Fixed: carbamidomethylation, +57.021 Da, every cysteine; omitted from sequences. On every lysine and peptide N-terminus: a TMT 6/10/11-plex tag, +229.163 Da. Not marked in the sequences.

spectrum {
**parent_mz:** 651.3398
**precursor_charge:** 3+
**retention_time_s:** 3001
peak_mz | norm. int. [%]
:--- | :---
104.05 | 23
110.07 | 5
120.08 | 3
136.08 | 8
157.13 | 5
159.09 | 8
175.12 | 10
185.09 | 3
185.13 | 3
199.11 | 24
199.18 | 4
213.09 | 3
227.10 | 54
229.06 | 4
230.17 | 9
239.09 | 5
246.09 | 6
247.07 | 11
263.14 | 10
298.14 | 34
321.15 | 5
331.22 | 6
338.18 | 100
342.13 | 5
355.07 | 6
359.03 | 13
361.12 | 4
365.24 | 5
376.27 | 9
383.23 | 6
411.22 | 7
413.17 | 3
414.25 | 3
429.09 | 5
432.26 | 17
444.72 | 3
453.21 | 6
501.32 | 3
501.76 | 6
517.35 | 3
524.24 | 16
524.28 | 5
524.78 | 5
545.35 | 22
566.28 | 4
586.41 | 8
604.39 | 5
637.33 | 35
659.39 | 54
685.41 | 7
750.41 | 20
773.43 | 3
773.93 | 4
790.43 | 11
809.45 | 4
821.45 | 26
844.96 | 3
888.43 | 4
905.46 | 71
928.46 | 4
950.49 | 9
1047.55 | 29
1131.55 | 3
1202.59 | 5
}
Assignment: TTLNMDPEAIIADYR - 0.99
Bond coverage: 14 of 14
From protein: Ferrous iron transport protein B (feoB, A0ABX6NGD5)
Position in protein: 247-261
Taxon: Oceanidesulfovibrio marinus
Order not fixed by the main ion series: none
Assignments: {"M immonium": 104.05, "Y immonium": 136.08, "int. AI-CO": 157.13, "y1": 175.12, "int. DP-CO": 185.09, "int. AI": 185.13, "int. PE-CO": 199.11, "int. DP": 213.09, "int. PE": 227.10, "intact tag": 230.17, "int. NM": 246.09, "int. MD": 247.07, "int. PEA": 298.14, "y2-NH3": 321.15, "b1": 331.22, "y2": 338.18, "int. DPE": 342.13, "int. NMD": 361.12, "int. PEAI": 411.22, "int. DPEA": 413.17, "b2-H2O": 414.25, "b2": 432.26, "y3": 453.21, "a3": 517.35, "y4": 524.24, "y9 2+": 524.28, "y9 2+ isotope": 524.78, "b3": 545.35, "y5": 637.33, "b4": 659.39, "y6": 750.41, "b5": 790.43, "y7": 821.45, "b6-NH3": 888.43, "b6": 905.46, "y8": 950.49, "y9": 1047.55, "b8": 1131.55, "b9": 1202.59}

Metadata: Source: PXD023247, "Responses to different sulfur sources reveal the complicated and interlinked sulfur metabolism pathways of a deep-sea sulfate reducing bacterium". Source species: Oceanidesulfovibrio marinus. The sample: run type: fraction series; strain: CS1; material: cells. For digestion, trypsin was used. Tandem mass spectra were obtained on Q Exactive Plus by means of HCD fragmentation.